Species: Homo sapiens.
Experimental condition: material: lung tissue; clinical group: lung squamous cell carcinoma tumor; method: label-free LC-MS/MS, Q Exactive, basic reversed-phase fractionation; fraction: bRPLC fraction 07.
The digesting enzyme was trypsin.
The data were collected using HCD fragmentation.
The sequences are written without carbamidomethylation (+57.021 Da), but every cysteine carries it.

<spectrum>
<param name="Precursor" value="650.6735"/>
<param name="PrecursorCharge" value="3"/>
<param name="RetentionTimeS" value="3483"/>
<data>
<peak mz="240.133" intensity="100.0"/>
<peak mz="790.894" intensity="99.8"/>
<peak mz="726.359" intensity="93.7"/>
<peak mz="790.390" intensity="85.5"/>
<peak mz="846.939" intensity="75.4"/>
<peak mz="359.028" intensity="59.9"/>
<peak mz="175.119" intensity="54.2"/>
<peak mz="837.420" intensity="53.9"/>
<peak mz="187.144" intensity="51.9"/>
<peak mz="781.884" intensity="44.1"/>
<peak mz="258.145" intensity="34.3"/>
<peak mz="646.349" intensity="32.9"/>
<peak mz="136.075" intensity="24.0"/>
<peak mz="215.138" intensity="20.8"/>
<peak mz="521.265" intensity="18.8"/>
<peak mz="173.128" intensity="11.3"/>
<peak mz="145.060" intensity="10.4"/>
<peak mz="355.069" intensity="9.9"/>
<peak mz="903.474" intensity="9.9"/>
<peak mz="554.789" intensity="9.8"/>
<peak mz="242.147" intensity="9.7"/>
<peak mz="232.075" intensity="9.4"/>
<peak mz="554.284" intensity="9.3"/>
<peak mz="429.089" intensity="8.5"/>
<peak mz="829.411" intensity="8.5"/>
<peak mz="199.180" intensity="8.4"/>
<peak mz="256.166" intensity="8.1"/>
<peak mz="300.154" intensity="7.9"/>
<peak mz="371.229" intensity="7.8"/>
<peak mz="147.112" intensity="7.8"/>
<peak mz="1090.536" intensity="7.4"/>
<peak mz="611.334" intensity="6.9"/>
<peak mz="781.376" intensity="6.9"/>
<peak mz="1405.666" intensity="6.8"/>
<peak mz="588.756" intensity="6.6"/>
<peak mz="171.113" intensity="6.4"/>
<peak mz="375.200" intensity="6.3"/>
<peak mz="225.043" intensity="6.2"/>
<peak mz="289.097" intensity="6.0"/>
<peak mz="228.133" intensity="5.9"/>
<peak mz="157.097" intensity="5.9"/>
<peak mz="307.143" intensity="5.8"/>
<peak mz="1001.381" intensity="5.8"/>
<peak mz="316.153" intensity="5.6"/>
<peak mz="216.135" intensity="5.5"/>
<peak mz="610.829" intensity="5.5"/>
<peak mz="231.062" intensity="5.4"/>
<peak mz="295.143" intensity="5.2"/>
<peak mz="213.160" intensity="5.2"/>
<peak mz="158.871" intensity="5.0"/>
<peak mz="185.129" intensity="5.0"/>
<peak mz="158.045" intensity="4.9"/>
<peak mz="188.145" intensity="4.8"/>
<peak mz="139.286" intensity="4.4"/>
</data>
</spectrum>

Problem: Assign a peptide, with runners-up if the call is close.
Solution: (+43.01)-TILQCALNRPAFFAER (confidence 99%)

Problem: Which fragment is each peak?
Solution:
mz,ion
175.119,y1
375.200,y3
837.420,y7
554.284,y9^2
610.829,y10^2
646.349,y11^2
726.359,y12^2
790.390,y13^2
846.939,y14^2
903.474,y15^2
145.060,b1
258.145,b2
371.229,b3
1090.536,y9-NH3
781.376,y13-H2O^2
781.884,y13-NH3^2
240.133,b2-H2O
185.129,int AL
228.133,int LN
232.075,int CA
242.147,int LQ
289.097,int QC
295.143,int FF
554.789,y9^2 iso1
611.334,y10^2 iso1
790.894,y13^2 iso1